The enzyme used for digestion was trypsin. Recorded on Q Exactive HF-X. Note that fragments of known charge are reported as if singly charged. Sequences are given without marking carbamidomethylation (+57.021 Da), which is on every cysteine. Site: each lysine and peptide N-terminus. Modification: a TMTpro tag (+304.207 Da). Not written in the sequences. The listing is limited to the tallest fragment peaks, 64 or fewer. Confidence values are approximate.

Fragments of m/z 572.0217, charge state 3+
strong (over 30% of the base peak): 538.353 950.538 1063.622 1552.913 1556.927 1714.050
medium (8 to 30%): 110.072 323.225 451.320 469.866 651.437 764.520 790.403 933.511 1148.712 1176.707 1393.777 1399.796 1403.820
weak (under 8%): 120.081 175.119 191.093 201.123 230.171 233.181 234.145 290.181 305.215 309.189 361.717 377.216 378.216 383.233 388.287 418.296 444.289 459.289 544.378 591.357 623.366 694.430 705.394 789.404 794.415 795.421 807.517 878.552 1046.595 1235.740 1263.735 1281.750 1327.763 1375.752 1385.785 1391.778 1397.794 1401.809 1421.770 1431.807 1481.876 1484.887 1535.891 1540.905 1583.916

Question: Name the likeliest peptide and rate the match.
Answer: RFNIDLISK
Assignment confidence: 0.99

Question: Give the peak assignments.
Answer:
120.08  F immonium
305.22  intact tag
361.72  b3++
451.32  y1
538.35  y2
591.36  b2-NH3
623.37  b8-H2O++
651.44  y3
694.43  a3
705.39  b3-NH3
764.52  y4
933.51  b5-NH3
950.54  b5
1046.60  b6-NH3
1063.62  b6
1148.71  a7
1176.71  b7
1235.74  y8-H2O
1263.74  b8
1714.05  prec

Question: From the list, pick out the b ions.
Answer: b3, b5, b6, b7 and b8.

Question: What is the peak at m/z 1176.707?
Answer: Peak at m/z 1176.707, assigned b7: the first 7 residues (RFNIDLI), charge 1+.

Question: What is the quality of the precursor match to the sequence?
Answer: Error -0.1 ppm vs. calculated m/z 572.0218.

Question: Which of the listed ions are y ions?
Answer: y1, y2, y3 and y4.